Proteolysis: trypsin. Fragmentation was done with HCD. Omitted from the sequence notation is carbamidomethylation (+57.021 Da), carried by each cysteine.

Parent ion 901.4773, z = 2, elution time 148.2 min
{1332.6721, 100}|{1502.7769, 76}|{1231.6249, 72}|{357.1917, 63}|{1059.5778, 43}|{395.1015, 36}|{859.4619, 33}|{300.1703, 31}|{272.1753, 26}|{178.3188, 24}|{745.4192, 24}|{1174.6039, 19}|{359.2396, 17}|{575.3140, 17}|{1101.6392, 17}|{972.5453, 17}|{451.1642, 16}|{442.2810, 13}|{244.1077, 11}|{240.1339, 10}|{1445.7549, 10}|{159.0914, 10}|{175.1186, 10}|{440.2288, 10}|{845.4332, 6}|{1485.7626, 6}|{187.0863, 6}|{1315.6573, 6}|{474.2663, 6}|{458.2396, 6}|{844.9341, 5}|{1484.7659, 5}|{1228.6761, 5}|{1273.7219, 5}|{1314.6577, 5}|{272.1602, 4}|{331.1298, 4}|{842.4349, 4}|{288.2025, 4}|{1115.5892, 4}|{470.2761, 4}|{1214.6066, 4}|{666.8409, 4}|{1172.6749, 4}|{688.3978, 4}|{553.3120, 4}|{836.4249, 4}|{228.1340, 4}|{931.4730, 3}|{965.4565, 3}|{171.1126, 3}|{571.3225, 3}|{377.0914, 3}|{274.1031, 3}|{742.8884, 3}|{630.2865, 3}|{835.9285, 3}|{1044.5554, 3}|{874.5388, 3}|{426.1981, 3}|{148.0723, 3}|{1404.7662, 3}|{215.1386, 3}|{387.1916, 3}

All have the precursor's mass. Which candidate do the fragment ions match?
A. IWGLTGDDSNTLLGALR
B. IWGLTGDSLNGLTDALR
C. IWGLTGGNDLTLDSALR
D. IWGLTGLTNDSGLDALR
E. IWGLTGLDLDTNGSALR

Candidate B. Looking at matched b and y ions, we get 15 for A, 21 for B, 14 for C, 15 for D and 14 for E.

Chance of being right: 99%
Peak annotations:
- 175.1186: y(1) +R
- 288.2025: y(2) +L
- 359.2396: y(3) +A
- 474.2663: y(4) +D
- 575.3140: y(5) +T
- 688.3978: y(6) +L
- 745.4192: y(7) +G
- 859.4619: y(8) +N
- 972.5453: y(9) +L
- 1059.5778: y(10) +S
- 1174.6039: y(11) +D
- 1231.6249: y(12) +G
- 1332.6721: y(13) +T
- 666.8409: y(13)++
- 1445.7549: y(14) +L
- 1502.7769: y(15) +G
- 844.9341: y(16)++ +W
- 300.1703: b(2) +IW
- 357.1917: b(3) +G
- 470.2761: b(4) +L
- 571.3225: b(5) +T
- 842.4349: y(8)-NH3
- 1214.6066: y(12)-NH3
- 1314.6577: y(13)-H2O
- 1315.6573: y(13)-NH3
- 1484.7659: y(15)-H2O
- 1485.7626: y(15)-NH3
- 742.8884: y(15)-H2O++
- 835.9285: y(16)-H2O++
- 836.4249: y(16)-NH3++
- 553.3120: b(5)-H2O
- 272.1753: a(2)
- 442.2810: a(4)
- 171.1126: int GL
- 215.1386: int LT
- 228.1340: int LN
- 244.1077: int WG
- 272.1602: int GLT
- 274.1031: int TGD
- 458.2396: int WGLT
- 159.0914: imm W
- 845.4332: y(16)++ iso1
Likely co-fragmented peptide: DQAM[Oxidation]ILALLEENDLAK, 2+, precursor 901.97. Ions: y(8) 931.4730, y(9) 1044.5554, y(10) 1115.5892, y(11) 1228.6761